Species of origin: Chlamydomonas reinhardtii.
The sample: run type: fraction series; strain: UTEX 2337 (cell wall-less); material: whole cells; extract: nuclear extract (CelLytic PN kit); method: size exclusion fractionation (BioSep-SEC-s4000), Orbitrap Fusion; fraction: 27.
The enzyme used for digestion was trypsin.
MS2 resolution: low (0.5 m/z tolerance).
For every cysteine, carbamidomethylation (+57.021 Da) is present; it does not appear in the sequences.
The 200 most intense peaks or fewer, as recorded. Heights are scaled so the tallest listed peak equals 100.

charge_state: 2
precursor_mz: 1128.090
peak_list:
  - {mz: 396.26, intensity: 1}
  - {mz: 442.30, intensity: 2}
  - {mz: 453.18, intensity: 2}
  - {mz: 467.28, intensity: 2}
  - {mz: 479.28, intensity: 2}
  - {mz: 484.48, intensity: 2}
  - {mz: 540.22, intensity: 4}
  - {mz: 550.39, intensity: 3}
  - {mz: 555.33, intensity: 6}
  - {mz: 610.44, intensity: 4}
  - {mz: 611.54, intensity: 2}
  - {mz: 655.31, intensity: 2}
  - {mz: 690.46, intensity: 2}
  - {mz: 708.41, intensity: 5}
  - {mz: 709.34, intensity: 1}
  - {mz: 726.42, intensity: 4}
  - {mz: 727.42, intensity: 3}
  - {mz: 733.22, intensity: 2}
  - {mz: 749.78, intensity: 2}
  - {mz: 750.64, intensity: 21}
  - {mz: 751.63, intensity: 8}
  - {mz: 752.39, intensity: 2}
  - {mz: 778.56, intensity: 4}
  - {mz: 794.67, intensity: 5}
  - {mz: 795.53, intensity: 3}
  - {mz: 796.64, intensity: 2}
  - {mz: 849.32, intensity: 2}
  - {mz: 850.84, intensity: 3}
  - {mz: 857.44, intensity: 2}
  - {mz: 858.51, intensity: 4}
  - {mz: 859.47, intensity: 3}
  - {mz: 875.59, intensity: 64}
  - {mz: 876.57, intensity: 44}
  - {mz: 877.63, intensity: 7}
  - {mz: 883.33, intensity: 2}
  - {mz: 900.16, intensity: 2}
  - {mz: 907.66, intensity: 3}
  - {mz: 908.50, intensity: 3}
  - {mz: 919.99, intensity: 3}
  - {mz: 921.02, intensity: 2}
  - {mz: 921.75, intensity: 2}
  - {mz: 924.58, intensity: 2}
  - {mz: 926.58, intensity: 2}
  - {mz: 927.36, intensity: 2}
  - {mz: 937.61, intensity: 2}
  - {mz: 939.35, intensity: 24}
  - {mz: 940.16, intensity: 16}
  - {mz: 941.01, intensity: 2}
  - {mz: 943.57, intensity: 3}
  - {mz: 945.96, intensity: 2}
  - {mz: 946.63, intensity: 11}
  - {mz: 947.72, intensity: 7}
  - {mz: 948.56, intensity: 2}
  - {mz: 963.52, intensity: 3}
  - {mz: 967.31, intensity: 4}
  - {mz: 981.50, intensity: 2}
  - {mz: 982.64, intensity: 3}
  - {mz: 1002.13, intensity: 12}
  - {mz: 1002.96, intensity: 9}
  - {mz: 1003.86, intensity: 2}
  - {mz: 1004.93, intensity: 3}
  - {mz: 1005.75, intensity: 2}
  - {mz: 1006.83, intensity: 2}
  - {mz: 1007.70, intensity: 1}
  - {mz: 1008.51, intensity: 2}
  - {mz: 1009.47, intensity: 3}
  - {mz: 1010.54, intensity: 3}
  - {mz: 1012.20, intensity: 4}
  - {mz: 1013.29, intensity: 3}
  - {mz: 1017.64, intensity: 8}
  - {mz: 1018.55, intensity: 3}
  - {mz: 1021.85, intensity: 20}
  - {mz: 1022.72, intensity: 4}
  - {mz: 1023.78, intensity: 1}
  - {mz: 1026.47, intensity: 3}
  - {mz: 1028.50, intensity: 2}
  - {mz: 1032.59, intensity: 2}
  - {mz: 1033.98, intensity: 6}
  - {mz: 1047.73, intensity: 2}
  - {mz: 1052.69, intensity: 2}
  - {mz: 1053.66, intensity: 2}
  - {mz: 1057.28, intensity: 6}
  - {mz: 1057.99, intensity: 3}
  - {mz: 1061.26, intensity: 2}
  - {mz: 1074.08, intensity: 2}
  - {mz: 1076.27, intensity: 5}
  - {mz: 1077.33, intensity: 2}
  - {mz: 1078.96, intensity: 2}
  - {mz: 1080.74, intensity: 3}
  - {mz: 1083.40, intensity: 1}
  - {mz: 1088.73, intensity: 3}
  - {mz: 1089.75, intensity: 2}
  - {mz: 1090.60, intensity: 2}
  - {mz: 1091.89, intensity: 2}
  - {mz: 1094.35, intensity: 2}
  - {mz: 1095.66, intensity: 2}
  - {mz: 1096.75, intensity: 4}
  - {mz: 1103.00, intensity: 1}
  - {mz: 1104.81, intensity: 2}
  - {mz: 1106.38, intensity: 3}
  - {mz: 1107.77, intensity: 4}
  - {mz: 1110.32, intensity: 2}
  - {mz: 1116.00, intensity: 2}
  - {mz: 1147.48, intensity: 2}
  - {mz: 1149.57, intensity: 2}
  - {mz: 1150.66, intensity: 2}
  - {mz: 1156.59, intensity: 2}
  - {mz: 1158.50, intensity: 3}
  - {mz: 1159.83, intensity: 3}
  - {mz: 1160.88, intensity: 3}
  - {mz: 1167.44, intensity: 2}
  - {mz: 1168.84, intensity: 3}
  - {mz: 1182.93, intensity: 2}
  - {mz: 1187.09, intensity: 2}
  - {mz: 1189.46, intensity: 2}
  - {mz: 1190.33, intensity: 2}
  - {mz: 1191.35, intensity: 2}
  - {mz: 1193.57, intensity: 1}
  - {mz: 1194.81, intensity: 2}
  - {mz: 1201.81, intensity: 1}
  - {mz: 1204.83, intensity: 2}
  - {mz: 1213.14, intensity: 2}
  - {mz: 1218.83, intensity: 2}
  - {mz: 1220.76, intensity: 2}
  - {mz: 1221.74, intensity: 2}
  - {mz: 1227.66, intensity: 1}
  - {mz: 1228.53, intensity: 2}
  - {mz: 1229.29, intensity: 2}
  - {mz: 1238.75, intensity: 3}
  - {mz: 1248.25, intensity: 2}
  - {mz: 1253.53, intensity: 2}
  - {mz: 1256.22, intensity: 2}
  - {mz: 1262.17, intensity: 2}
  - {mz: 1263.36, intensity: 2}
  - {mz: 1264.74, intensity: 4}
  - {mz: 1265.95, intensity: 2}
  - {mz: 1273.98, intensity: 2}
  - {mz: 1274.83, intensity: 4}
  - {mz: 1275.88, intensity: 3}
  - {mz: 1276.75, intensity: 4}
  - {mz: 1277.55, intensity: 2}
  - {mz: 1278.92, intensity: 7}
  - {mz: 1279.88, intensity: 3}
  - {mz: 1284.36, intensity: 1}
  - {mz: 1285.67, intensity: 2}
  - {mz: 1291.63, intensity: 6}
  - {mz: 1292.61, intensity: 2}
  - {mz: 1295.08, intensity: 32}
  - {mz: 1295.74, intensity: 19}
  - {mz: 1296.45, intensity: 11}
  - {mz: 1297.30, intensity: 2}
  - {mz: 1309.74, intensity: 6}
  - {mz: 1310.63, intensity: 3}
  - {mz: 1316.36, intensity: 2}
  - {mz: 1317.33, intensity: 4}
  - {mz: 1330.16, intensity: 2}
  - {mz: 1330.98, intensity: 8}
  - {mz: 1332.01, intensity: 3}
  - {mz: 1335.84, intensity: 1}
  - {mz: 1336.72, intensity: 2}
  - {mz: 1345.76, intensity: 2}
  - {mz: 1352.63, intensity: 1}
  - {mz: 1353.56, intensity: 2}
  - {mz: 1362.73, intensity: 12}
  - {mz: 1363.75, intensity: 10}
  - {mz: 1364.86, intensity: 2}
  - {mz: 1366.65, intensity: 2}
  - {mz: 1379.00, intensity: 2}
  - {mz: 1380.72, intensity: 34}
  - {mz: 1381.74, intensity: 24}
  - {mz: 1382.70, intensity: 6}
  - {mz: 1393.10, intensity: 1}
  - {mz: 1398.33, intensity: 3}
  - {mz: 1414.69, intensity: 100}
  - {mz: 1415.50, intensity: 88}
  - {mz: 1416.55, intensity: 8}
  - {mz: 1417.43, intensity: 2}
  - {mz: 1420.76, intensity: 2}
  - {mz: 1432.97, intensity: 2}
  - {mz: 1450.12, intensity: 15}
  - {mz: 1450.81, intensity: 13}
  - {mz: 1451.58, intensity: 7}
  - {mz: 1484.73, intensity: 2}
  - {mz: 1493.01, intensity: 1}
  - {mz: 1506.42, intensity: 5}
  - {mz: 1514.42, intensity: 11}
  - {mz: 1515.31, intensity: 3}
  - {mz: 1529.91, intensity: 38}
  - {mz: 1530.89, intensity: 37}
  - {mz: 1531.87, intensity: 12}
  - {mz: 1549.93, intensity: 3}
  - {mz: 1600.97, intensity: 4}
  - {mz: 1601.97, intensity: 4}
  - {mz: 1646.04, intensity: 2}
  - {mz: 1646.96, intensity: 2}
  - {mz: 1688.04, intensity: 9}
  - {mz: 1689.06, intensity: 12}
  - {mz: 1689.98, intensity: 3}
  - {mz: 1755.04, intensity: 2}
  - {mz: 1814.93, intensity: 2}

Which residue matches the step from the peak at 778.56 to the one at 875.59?
Observed 97.03, residue mass 97.05, matched to proline (P).

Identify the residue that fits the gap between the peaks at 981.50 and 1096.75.
The spacing comes out at 115.25. That corresponds to aspartate (D), residue mass 115.03.

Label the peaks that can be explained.
875.59 y9, 876.57 y9 isotope, 1529.91 y17, 1530.89 y17 isotope, 1380.72 b17, 1381.74 b17 isotope, 1021.85 y23^2+, 1689.06 y19 isotope, 1362.73 b17-18, 946.63 y10, 1363.75 b17-18 isotope, 1688.04 y19, 1017.64 y11, 947.72 y10 isotope, 1291.63 b16-18, 1309.74 b16, 708.41 b9-18, 1601.97 y18 isotope, 858.51 y9-17, 1274.83 y14, 726.42 b9, 1096.75 b13, 1600.97 y18, 610.44 y6, 778.56 y8, 1275.88 y14 isotope, 1018.55 y11 isotope, 963.52 b12-18, 1310.63 b16 isotope, 1088.73 y12, 1238.75 b15, 550.39 b7-18, 859.47 y9-17 isotope, 1089.75 y12 isotope, 981.50 b12, 1292.61 b16-18 isotope, 611.54 y6 isotope, 709.34 b9-18 isotope

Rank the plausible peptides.
AAAPASVSAPSADAAAAPPAPAPTPK (prob. 99%)

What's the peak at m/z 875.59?
The peak at m/z 875.59 is assigned to y9, which represents the last 9 residues (PPAPAPTPK), charge 1+.

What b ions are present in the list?
b9, b12, b13, b15, b16 and b17.

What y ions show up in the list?
y6, y8, y9, y10, y11, y12, y14, y17, y18, y19 and y23.

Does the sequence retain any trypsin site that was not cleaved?
No missed sites.